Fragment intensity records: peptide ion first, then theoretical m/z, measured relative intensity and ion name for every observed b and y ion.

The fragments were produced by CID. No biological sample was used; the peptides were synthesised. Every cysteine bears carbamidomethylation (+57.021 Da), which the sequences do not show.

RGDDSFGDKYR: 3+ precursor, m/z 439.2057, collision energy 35
638.3256=100 <y5> | 531.2158=80 <b5> | 319.6665=49 <y5(2+)> | 444.1837=40 <b4> | 338.1823=34 <y2> | 466.2773=33 <y3> | 329.1568=25 <b3> | 581.3042=24 <y4> | 393.2007=23 <y6(2+)> | 233.6423=17 <y3(2+)>
678.2842=14 <b6> | 494.2302=13 <y8(2+)> | 850.3326=13 <b8> | 580.2543=10 <y10(2+)> | 291.1557=8 <y4(2+)> | 339.6457=7 <b6(2+)> | 175.1190=6 <y1> | 735.3057=6 <b7> | 785.3940=5 <y6> | 571.2491=4 <b10(2+)>
551.7437=2 <y9(2+)> | 214.1299=1 <b2> | 368.1565=1 <b7(2+)>

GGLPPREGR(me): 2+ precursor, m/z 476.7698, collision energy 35
354.1954=100 <b7(2+)> | 363.2063=91 <y6(2+)> | 707.3835=67 <b7> | 246.1561=57 <y2> | 375.1987=19 <y3> | 419.7483=16 <y7(2+)> | 764.4050=14 <b8> | 448.2591=13 <y8(2+)> | 725.4053=13 <y6> | 189.1346=11 <y1>
628.3525=9 <y5> | 228.1343=6 <b3> | 382.7061=6 <b8(2+)> | 325.1870=5 <b4> | 422.2398=5 <b5> | 578.3409=5 <b6> | 314.6799=4 <y5(2+)> | 266.1535=3 <y4(2+)> | 531.2997=2 <y4>

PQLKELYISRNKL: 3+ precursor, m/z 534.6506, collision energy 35
688.9166=100 <y11(2+)> | 617.3729=38 <y5> | 735.9250=38 <b12(2+)> | 730.4570=32 <y6> | 632.3746=30 <y10(2+)> | 226.1186=20 <b2> | 596.3402=18 <b5> | 752.9459=18 <y12(2+)> | 503.8058=16 <y8(2+)> | 447.2638=15 <y7(2+)>
671.8775=14 <b11(2+)> | 339.2027=11 <b3> | 530.3409=11 <y4> | 709.4243=11 <b6> | 872.4876=11 <b7> | 436.7475=10 <b7(2+)> | 614.8561=9 <b10(2+)> | 355.2158=8 <b6(2+)> | 493.2895=8 <b8(2+)> | 893.5203=8 <y7>
365.7321=6 <y6(2+)> | 467.2976=6 <b4> | 568.3271=5 <y9(2+)> | 298.6738=4 <b5(2+)> | 309.1901=4 <y5(2+)> | 260.1969=3 <y2> | 1006.6044=3 <y8> | 374.2398=1 <y3>

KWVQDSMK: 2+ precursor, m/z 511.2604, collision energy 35
893.4186=100 <y7> | 707.3392=49 <y6> | 365.1853=35 <y3> | 657.3355=27 <b5> | 608.2708=11 <y5> | 875.4080=11 <b7> | 480.2122=10 <y4> | 414.2500=6 <b3> | 271.6579=4 <b4(2+)> | 447.2129=4 <y7(2+)>
278.1533=3 <y2> | 315.1815=3 <b2> | 744.3675=3 <b6> | 147.1128=1 <y1> | 542.3085=1 <b4>

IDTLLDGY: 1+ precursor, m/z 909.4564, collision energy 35
671.3610=100 <b6> | 728.3825=73 <b7> | 556.3341=55 <b5> | 443.2500=47 <b4> | 330.1660=17 <b3> | 467.2137=10 <y4> | 354.1296=9 <y3> | 796.3723=3 <y7>

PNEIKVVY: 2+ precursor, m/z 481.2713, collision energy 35
780.4614=100 <b7> | 390.7343=93 <b7(2+)> | 182.0812=80 <y1> | 681.3930=59 <b6> | 341.1456=48 <b3> | 454.2296=48 <b4> | 750.4396=45 <y6> | 621.3970=35 <y5> | 212.1030=32 <b2> | 281.1496=32 <y2>
508.3130=31 <y4> | 582.3246=28 <b5> | 864.4825=24 <y7> | 432.7449=6 <y7(2+)> | 291.6659=3 <b5(2+)> | 380.2180=3 <y3> | 311.2021=1 <y5(2+)>

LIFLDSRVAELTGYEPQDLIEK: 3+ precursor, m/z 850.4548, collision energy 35
842.4618=100 <y7> | 679.8876=70 <b12(2+)> | 1191.5892=58 <y10> | 971.5044=55 <y8> | 1137.6045=51 <b20(2+)> | 789.9299=47 <b14(2+)> | 1134.5677=39 <y9> | 629.3637=30 <b11(2+)> | 1081.0624=30 <b19(2+)> | 1144.6361=27 <b10>
1202.1257=22 <b21(2+)> | 1015.5935=20 <b9> | 572.8217=18 <b10(2+)> | 1257.7201=18 <b11> | 1162.0945=16 <y20(2+)> | 708.3983=14 <b13(2+)> | 421.7346=13 <y7(2+)> | 1358.7678=12 <b12> | 1292.6368=11 <y11> | 767.8854=9 <y13(2+)>
944.5564=8 <b8> | 1415.7893=8 <b13> | 389.2395=7 <y3> | 596.2982=7 <y10(2+)> | 703.3641=7 <y12(2+)> | 1032.0182=7 <y18(2+)> | 617.3505=6 <y5> | 646.8221=6 <y11(2+)> | 276.1554=5 <y2> | 567.7875=5 <y9(2+)>
1024.5204=5 <b18(2+)> | 1088.5602=5 <y19(2+)> | 1578.8527=5 <b14> | 502.3235=4 <y4> | 745.4091=4 <y6> | 803.4039=4 <y14(2+)> | 967.0069=4 <b17(2+)> | 974.5048=4 <y17(2+)> | 1707.8953=4 <b15> | 602.3548=3 <b5>
374.2438=2 <b3> | 423.2476=2 <b7(2+)> | 486.2558=2 <y8(2+)> | 508.3004=2 <b9(2+)> | 689.3868=2 <b6> | 902.9776=2 <b16(2+)> | 472.7818=1 <b8(2+)> | 930.9887=1 <y16(2+)>

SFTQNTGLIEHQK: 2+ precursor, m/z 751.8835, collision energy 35
824.4625=100 <y7> | 634.8333=98 <y11(2+)> | 1039.5531=84 <y9> | 541.2729=79 <y4> | 654.3569=74 <y5> | 925.5101=72 <y8> | 412.2303=43 <y3> | 1228.5957=36 <b11> | 767.4410=19 <y6> | 584.3094=18 <y10(2+)>
679.3046=18 <b6> | 1167.6117=16 <y10> | 1268.6593=16 <y11> | 1356.6543=16 <b12> | 275.1714=13 <y2> | 708.3675=13 <y12(2+)> | 962.4942=13 <b9> | 849.4101=10 <b8> | 1091.5367=10 <b10> | 578.2569=9 <b5>
336.1554=8 <b3> | 235.1077=6 <b2> | 678.8307=6 <b12(2+)> | 464.2140=4 <b4> | 520.2802=4 <y9(2+)> | 384.2242=3 <y6(2+)> | 736.3260=3 <b7> | 463.2587=2 <y8(2+)> | 614.8015=2 <b11(2+)>

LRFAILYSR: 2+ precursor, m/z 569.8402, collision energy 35
869.4880=100 <y7> | 538.2984=40 <y4> | 714.4661=40 <b6> | 722.4196=33 <y6> | 877.5294=31 <b7> | 651.3824=21 <y5> | 964.5615=20 <b8> | 601.3820=18 <b5> | 270.1924=17 <b2> | 425.2143=14 <y3>
513.2982=14 <y8(2+)> | 175.1190=8 <y1> | 488.2980=6 <b4> | 262.1510=4 <y2> | 417.2609=3 <b3> | 357.7367=2 <b6(2+)> | 244.6526=1 <b4(2+)>

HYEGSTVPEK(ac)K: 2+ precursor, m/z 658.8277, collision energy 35
543.3137=100 <y4> | 1016.5259=72 <y9> | 774.3417=57 <b7> | 301.1295=38 <b2> | 887.4833=33 <y8> | 1179.5892=25 <y10> | 317.2183=24 <y2> | 1000.4371=17 <b9> | 642.3821=7 <y5> | 1170.5426=7 <b10>
430.1721=6 <b3> | 743.4298=6 <y6> | 830.4618=4 <y7> | 574.2256=3 <b5> | 590.2982=3 <y10(2+)> | 675.2733=3 <b6> | 446.2609=2 <y3> | 487.1936=2 <b4> | 585.7749=1 <b10(2+)>

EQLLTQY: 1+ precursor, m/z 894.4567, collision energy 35
713.3828=100 <b6> | 585.3243=40 <b5> | 637.3555=31 <y5> | 411.1874=25 <y3> | 484.2766=21 <b4> | 524.2715=18 <y4> | 371.1925=14 <b3> | 310.1397=13 <y2> | 258.1085=2 <b2>

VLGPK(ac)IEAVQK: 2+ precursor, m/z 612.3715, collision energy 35
506.2953=100 <y9(2+)> | 477.7846=22 <y8(2+)> | 1011.5833=21 <y9> | 562.8373=9 <y10(2+)> | 574.3195=7 <y5> | 687.4036=6 <y6> | 650.4236=4 <b6> | 954.5618=4 <y8> | 1077.6302=4 <b10> | 445.2769=3 <y4>
949.5717=3 <b9> | 213.1598=2 <b2> | 270.1812=2 <b3> | 429.2582=2 <y7(2+)> | 537.3395=2 <b5> | 779.4662=2 <b7> | 275.1714=1 <y2> | 374.2398=1 <y3> | 850.5033=1 <b8> | 857.5091=1 <y7>